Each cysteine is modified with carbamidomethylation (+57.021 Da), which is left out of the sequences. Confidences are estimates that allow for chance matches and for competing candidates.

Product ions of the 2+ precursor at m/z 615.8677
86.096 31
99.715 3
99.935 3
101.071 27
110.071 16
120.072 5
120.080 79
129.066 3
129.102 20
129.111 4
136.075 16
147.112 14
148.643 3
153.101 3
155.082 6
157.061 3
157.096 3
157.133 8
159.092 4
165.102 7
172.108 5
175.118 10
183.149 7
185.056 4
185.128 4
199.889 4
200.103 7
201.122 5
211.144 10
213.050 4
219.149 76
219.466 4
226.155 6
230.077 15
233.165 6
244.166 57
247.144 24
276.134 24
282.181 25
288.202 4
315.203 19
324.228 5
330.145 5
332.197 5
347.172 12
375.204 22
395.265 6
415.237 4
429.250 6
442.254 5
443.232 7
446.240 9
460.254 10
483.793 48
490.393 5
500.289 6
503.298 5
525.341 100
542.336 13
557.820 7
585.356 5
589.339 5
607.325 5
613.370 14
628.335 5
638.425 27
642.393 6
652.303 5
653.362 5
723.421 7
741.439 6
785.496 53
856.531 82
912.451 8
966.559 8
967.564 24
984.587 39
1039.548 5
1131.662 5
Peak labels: 147.112 -> y1 +K, 244.166 -> y2 +P, 315.203 -> y3 +A, 525.341 -> y5 +PL, 638.425 -> y6 +L, 785.496 -> y7 +F, 856.531 -> y8 +A, 984.587 -> y9 +Q, 1131.662 -> y10 +F, 247.144 -> b2 +VF, 375.204 -> b3 +Q, 446.240 -> b4 +A, 129.102 -> y1-H2O, 226.155 -> y2-H2O, 967.564 -> y9-NH3, 557.820 -> y10-NH3 2+, 219.149 -> a2, 157.133 -> LA-CO internal, 172.108 -> QA-CO internal, 183.149 -> LP-CO internal, 185.128 -> LA internal, 200.103 -> QA internal, 211.144 -> LP internal, 276.134 -> FQ internal, 282.181 -> PLA internal, 324.228 -> LPL internal, 332.197 -> AFL internal, 347.172 -> FQA internal, 395.265 -> LPLA internal, 429.250 -> AFLP internal, 460.254 -> QAFL internal, 86.096 -> Imm-L/I, 101.071 -> Imm-Q, 120.080 -> Imm-F
What it could be:
1. VFQAFLPLAPK: high
Modifications: none; Precursor error: +2.9 ppm; Explained intensity: 73%; Bond coverage: 9 of 10; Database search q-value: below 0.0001; Taxon: Toxoplasma gondii; Residues whose order the peaks leave open: P7-L8

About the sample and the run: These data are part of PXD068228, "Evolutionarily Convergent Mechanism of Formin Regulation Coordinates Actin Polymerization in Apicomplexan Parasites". The sample was obtained from Toxoplasma gondii ME49. Recorded for this sample: strain: ME49; extract: in-gel tryptic digest. Digestion of the proteins employed trypsin. Note that the instrument was Orbitrap Eclipse.